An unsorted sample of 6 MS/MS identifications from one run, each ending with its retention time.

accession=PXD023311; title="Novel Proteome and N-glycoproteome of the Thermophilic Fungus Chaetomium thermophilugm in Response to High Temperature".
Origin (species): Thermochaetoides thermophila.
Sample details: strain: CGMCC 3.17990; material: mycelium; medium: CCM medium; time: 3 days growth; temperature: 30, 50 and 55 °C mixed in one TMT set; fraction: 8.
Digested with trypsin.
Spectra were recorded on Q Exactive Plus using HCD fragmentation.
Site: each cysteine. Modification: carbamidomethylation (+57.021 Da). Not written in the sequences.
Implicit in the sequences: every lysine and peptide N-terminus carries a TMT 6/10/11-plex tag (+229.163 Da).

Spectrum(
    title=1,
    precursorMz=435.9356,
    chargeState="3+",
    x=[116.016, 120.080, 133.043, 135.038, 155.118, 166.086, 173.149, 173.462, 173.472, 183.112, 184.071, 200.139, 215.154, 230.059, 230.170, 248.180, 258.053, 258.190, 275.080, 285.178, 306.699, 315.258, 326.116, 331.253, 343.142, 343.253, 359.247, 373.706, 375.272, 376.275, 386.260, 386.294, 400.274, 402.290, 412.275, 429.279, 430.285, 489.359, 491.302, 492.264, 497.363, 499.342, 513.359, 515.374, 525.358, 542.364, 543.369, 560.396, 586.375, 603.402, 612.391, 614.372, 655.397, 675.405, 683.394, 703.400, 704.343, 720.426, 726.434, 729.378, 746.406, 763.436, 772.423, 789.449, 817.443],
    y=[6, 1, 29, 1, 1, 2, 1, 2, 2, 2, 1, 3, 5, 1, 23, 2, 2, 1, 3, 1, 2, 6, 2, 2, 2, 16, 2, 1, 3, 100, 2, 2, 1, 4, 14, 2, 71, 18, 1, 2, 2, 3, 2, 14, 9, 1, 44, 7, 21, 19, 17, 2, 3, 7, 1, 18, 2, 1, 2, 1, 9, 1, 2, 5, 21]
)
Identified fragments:
- 133.043: imm(C(cam))
- 230.170: whole tag
- 275.080: CN internal
- 315.258: a1
- 343.253: b1
- 359.247: y1-17
- 373.706: y4-17(2+)
- 376.275: y1
- 402.290: a2
- 412.275: b2-18
- 430.285: b2
- 489.359: y2
- 515.374: a3
- 525.358: b3-18
- 543.369: b3
- 586.375: y3-17
- 603.402: y3
- 675.405: a4
- 703.400: b4
- 746.406: y4-17
- 763.436: y4
- 789.449: a5
- 817.443: b5
Proposed peptide: ISLCNIK (prob. 99%)
tR = 23.3 min

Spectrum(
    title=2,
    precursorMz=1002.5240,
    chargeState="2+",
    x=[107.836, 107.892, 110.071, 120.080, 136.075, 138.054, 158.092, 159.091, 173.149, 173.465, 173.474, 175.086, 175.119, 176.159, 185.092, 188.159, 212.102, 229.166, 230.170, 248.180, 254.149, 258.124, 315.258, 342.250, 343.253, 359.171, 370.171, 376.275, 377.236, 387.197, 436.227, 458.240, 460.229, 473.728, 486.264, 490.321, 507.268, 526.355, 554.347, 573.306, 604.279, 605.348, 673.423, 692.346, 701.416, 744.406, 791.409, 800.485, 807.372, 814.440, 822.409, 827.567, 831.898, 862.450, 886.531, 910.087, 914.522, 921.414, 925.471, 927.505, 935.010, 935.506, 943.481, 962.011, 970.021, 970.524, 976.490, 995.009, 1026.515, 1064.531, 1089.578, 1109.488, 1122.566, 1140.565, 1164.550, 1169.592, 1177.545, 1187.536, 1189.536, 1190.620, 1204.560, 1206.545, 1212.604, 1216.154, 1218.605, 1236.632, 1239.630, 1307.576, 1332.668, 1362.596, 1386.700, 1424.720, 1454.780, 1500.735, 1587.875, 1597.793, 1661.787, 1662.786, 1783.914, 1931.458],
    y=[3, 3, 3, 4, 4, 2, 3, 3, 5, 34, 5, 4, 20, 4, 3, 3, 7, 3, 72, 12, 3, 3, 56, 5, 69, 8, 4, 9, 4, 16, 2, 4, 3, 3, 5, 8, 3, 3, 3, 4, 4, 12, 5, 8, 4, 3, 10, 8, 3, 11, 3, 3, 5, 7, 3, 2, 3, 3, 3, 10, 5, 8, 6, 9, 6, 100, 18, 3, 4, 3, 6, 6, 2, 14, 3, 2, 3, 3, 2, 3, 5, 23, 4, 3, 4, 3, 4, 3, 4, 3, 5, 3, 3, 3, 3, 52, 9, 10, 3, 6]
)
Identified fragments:
- 120.080: imm(F)
- 158.092: y1-17
- 175.119: y1
- 230.170: whole tag
- 315.258: a1
- 343.253: b1
- 359.171: PNF internal
- 370.171: y3-17
- 387.197: y3
- 458.240: PNFV internal
- 486.264: y4
- 526.355: a3
- 554.347: b3
- 673.423: a4
- 701.416: b4
- 800.485: b5
- 814.440: y7
- 886.531: a6
- 914.522: b6
- 925.471: y8-18
- 943.481: y8
- 970.524: parent-64(2+)
- 1026.515: y9-64
- 1140.565: y10-64
- 1187.536: y10-17
- 1204.560: y10
- 1239.630: y11-64
- 1386.700: y12-64
- 1454.780: b11-64
- 1500.735: y13-64
- 1597.793: y14-64
- 1661.787: y14
- 1662.786: y14+i
Proposed peptide: IPNFVNM(+15.99)ESLQVPDR (prob. 99%)
tR = 27.2 min

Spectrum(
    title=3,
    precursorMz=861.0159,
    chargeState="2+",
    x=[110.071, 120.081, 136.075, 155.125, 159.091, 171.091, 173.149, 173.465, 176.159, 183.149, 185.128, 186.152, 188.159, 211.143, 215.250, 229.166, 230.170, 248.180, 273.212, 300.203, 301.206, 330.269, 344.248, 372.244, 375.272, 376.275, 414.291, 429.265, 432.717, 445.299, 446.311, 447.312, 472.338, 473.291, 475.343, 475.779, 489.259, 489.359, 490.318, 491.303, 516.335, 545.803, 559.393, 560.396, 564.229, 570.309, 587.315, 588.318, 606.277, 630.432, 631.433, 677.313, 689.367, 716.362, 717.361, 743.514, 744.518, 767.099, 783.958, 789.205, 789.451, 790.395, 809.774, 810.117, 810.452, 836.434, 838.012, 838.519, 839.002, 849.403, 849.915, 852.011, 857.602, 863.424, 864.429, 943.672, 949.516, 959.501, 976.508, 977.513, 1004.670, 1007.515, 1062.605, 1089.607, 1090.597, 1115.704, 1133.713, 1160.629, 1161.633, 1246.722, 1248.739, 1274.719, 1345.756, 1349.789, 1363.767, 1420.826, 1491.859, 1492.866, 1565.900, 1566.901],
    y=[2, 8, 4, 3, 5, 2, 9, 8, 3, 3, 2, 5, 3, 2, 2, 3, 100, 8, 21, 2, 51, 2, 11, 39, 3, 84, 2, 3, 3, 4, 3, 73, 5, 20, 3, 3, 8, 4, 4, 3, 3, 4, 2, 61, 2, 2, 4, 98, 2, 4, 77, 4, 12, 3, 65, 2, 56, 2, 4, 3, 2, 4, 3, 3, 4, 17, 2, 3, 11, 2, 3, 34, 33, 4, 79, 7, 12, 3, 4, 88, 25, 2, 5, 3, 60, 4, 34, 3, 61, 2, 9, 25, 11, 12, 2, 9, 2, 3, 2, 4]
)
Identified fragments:
- 120.081: imm(F)
- 185.128: LA internal
- 230.170: whole tag
- 273.212: a1
- 301.206: b1
- 344.248: a2
- 372.244: b2
- 376.275: y1
- 445.299: a3
- 447.312: y2
- 473.291: b3
- 560.396: y3
- 570.309: b4-18
- 588.318: b4
- 631.433: y4
- 689.367: a5
- 717.361: b5
- 744.518: y5
- 836.434: a6
- 852.011: parent-18(2+)
- 857.602: y6
- 864.429: b6
- 949.516: a7
- 959.501: b7-18
- 977.513: b7
- 1004.670: y7
- 1062.605: a8
- 1090.597: b8
- 1115.704: y8-18
- 1133.713: y8
- 1161.633: b9
- 1246.722: a10
- 1248.739: y9
- 1274.719: b10
- 1345.756: b11
- 1349.789: y10
- 1420.826: y11
Proposed peptide: AATDEFLLALAK (prob. 99%)
tR = 33.8 min

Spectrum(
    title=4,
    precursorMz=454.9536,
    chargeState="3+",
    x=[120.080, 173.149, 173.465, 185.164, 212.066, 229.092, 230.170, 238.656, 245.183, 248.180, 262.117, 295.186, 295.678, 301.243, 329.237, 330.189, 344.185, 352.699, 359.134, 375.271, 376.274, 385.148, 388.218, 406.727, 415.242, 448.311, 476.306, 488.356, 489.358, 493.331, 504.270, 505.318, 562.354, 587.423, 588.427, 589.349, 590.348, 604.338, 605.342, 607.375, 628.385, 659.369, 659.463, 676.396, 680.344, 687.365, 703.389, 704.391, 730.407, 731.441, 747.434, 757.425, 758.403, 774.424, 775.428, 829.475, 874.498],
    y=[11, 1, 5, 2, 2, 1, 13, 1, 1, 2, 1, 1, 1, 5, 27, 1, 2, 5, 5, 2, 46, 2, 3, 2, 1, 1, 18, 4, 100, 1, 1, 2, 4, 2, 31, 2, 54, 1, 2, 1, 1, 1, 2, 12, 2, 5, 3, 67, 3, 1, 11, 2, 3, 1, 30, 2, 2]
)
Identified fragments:
- 120.080: imm(F)
- 229.092: NN internal
- 230.170: whole tag
- 245.183: y2(2+)
- 262.117: FN internal
- 301.243: a1
- 329.237: b1
- 376.274: y1
- 448.311: a2
- 476.306: b2
- 489.358: y2
- 562.354: a3
- 588.427: y3
- 590.348: b3
- 659.463: y4
- 676.396: a4
- 687.365: b4-17
- 704.391: b4
- 747.434: a5
- 758.403: b5-17
- 775.428: b5
- 874.498: b6
Proposed peptide: VFNNAVLK (prob. 99%)
tR = 23.5 min

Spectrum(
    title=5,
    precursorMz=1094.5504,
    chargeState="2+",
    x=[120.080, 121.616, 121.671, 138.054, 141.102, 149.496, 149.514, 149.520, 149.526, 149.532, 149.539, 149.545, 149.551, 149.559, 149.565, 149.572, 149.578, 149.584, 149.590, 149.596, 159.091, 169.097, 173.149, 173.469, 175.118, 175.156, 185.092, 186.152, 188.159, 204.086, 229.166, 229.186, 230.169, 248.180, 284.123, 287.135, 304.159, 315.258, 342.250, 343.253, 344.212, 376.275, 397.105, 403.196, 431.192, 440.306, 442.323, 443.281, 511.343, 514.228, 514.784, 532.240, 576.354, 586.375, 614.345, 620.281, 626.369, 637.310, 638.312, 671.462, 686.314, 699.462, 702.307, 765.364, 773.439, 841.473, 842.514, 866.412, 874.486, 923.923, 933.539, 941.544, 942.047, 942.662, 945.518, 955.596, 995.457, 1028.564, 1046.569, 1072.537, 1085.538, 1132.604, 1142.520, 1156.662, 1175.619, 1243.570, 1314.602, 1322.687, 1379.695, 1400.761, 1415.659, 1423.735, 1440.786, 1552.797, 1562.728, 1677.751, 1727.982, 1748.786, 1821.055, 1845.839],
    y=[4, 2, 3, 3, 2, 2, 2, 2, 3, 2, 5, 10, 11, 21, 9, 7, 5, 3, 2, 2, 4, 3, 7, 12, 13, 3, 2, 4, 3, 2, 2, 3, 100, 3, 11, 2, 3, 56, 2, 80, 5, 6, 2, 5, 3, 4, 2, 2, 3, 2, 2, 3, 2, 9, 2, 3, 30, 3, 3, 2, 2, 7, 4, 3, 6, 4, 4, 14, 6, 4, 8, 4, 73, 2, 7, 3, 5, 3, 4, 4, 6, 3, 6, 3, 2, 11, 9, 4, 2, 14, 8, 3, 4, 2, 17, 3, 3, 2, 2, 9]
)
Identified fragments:
- 120.080: imm(F)
- 141.102: PA-28 internal
- 159.091: imm(W)
- 169.097: PA internal
- 175.118: y1
- 230.169: whole tag
- 284.123: PAD internal
- 287.135: y2-17
- 304.159: y2
- 315.258: a1
- 343.253: b1
- 431.192: PADF internal
- 440.306: b2
- 511.343: b3
- 532.240: PADFT internal
- 620.281: y4-17
- 626.369: b4
- 637.310: y4
- 765.364: y5
- 773.439: b5
- 866.412: y6
- 874.486: b6
- 945.518: b7
- 995.457: y7
- 1028.564: b8-18
- 1046.569: b8
- 1085.538: parent-18(2+)
- 1142.520: y8
- 1175.619: b9-18
- 1243.570: y9
- 1314.602: y10
- 1322.687: b10
- 1415.659: y11
- 1423.735: b11
- 1562.728: y12
- 1677.751: y13
- 1748.786: y14
- 1845.839: y15
Proposed peptide: LPADFTATFETQWFER (prob. 99%)
tR = 34.8 min

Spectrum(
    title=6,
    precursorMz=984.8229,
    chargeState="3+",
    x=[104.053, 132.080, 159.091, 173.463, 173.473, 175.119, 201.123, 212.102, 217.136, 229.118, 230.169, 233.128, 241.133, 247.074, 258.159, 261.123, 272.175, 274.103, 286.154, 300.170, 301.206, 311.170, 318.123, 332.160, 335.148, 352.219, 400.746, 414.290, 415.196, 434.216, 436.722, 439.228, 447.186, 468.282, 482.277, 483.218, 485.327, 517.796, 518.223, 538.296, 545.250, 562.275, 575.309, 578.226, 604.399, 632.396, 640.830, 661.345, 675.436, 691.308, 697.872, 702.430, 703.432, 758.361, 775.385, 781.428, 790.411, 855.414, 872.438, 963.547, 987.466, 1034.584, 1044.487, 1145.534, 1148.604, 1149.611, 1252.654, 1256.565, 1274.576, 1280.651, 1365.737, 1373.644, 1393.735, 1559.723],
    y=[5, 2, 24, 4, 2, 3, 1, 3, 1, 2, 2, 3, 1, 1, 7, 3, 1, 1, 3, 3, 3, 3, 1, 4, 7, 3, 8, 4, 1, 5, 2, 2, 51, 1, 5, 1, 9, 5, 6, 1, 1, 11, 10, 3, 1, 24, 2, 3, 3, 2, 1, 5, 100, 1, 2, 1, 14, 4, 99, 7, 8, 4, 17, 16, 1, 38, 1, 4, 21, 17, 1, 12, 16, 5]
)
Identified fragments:
- 104.053: imm(M)
- 159.091: imm(W)
- 175.119: y1
- 201.123: VE-28 internal
- 212.102: PN internal
- 229.118: VE internal
- 230.169: whole tag
- 233.128: PY-28 internal
- 247.074: DM internal
- 258.159: WV-28 internal
- 261.123: PY internal
- 272.175: LW-28 internal
- 274.103: TGD internal
- 286.154: WV internal
- 300.170: LW internal
- 301.206: b1
- 311.170: PNV internal
- 318.123: y2-17
- 332.160: APY internal
- 335.148: y2
- 414.290: b2
- 415.196: WVE internal
- 434.216: y3
- 436.722: y7(2+)
- 439.228: PNVQ internal
- 447.186: PYAD internal
- 485.327: b3
- 538.296: PNVQV internal
- 545.250: y4-17
- 562.275: y4
- 578.226: PYADM internal
- 604.399: a4
- 632.396: b4
- 661.345: y5
- 675.436: a5
- 691.308: PYADML internal
- 703.432: b5
- 758.361: y6-17
- 775.385: y6
- 855.414: y7-17
- 872.438: y7
- 963.547: b7
- 987.466: y8
- 1034.584: b8
- 1044.487: y9
- 1145.534: y10
- 1149.611: b9
- 1252.654: a10
- 1256.565: y11-18
- 1274.576: y11
- 1280.651: b10
- 1365.737: a11
- 1373.644: y12
- 1393.735: b11
- 1559.723: y13
Proposed peptide: ALAFAPYADMLWVETGDPNVQVCR (prob. 99%)
tR = 35.3 min